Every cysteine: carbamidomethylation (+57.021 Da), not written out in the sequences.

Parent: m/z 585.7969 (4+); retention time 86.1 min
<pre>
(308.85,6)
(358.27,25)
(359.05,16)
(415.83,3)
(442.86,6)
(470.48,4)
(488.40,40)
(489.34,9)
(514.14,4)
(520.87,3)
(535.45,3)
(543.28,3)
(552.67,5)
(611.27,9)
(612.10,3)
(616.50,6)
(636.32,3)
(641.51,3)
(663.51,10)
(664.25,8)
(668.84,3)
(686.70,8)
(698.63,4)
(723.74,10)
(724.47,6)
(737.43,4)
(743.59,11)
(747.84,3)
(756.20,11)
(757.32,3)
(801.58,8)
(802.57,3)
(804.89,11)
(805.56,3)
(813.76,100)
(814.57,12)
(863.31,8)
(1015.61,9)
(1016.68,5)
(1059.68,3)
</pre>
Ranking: {"LGLMRDDTIHENDDVKEAIR": 0.99}
Mods: none
Formula: C97H162N30O35S
Monoisotopic mass: 2339.1540 Da
Mass error: +1.9 ppm
Share of listed intensity explained: 64%
Cleavages seen: 7 of 19
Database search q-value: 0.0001
Source protein: Cytochrome b-c1 complex subunit 7 (UQCRB, P00129)
Location: 30-49
Marked peaks:
<pre>
(308.85,6) "y5^2"
(358.27,25) "y6^2"
(359.05,16) "?"
(415.83,3) "y7^2"
(442.86,6) "?"
(470.48,4) "y4-H2O"
(488.40,40) "y4"
(489.34,9) "y4 M+1"
(514.14,4) "?"
(520.87,3) "?"
(535.45,3) "?"
(543.28,3) "?"
(552.67,5) "?"
(611.27,9) "?"
(612.10,3) "?"
(616.50,6) "y5"
(636.32,3) "?"
(641.51,3) "b11^2"
(663.51,10) "y11^2"
(664.25,8) "?"
(668.84,3) "?"
(686.70,8) "?"
(698.63,4) "?"
(723.74,10) "?"
(724.47,6) "?"
(737.43,4) "?"
(743.59,11) "?"
(747.84,3) "?"
(756.20,11) "b13^2"
(757.32,3) "?"
(801.58,8) "b7"
(802.57,3) "b7 M+1"
(804.89,11) "?"
(805.56,3) "?"
(813.76,100) "b14^2"
(814.57,12) "?"
(863.31,8) "b15^2"
(1015.61,9) "b9"
(1016.68,5) "b9 M+1"
(1059.68,3) "y9"
</pre>

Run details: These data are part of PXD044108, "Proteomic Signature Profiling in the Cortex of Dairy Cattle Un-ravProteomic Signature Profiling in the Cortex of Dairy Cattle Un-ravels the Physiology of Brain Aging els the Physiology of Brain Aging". Origin (species): Bos taurus. The sample: material: brain cortex; health: healthy; treatment: adult (7-12 years). Digestion: trypsin. Instrument used: LTQ Orbitrap. Fragmentation used: CID. The fragment scans are low resolution (about ±0.5 m/z).